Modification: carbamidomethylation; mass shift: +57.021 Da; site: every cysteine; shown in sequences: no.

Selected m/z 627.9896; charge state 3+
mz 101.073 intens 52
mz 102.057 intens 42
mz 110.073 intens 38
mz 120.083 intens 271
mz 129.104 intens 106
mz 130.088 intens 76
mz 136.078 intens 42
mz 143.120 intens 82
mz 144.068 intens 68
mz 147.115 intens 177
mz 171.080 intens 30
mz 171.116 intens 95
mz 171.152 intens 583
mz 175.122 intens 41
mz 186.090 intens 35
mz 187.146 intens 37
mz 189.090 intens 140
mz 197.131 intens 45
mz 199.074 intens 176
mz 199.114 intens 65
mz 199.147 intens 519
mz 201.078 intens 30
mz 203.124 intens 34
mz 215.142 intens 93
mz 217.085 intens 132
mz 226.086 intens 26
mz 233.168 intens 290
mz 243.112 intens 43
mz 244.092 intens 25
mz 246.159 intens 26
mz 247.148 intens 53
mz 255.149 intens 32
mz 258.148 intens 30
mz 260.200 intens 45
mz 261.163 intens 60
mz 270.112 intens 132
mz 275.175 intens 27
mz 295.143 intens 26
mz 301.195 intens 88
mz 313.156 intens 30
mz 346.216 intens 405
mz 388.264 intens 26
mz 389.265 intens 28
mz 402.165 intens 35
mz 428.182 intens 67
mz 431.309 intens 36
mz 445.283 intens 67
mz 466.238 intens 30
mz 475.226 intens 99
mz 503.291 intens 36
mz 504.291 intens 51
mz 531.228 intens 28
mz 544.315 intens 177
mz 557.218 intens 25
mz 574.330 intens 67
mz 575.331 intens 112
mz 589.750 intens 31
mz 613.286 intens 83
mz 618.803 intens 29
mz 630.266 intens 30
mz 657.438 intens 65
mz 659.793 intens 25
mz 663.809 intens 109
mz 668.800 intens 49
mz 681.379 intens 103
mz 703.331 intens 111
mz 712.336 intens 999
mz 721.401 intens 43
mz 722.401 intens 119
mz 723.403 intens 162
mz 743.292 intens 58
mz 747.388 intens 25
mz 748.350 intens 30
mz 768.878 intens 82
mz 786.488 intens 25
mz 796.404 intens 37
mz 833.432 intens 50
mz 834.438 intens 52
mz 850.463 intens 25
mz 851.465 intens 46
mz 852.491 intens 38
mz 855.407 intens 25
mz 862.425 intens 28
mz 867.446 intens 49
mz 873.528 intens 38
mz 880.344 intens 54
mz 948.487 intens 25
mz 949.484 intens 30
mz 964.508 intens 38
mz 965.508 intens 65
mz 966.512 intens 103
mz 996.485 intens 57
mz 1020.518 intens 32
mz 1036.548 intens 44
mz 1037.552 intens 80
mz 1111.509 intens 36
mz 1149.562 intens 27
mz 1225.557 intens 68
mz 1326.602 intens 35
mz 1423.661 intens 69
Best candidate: VVFIPTNDEADHPNSVK
How sure: 99%
Elemental formula: C83H128N22O28 | Theoretical neutral mass: 1880.9268 Da | Precursor error: +10.7 ppm | Explained intensity: 56% | Protein match: L-serine deaminase (sdaAB, A0A2R8A0Q3) | Species: Carnobacterium divergens | Neutral mass: 1880.947 Da | Order not shown by the fragments: P13-V16
Peak identities: 147.12 = y1, 544.32 = y5, 681.38 = y6, 796.40 = y7, 867.45 = y8, 996.49 = y9, 1111.51 = y10, 1225.56 = y11, 613.29 = y11^2+, 1326.60 = y12, 663.81 = y12^2+, 1423.66 = y13, 712.34 = y13^2+, 768.88 = y14^2+, 199.15 = b2, 346.22 = b3, 129.10 = y1-18, 130.09 = y1-17, 703.33 = y13-18^2+, 171.15 = a2, 233.17 = internal FI-28, 247.15 = internal VF, 261.16 = internal FI, 295.14 = internal PTN-18, 313.16 = internal PTN, 428.18 = internal PTND, 102.06 = E immonium, 110.07 = H immonium, 120.08 = F immonium

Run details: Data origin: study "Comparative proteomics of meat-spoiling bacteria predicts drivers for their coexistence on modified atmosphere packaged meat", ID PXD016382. Sample conditions: material: bacterial cells; medium: meat simulation medium; time: exponential growth phase. Protease for the digest: trypsin. Recorded with HCD fragmentation (instrument: Q Exactive HF-X).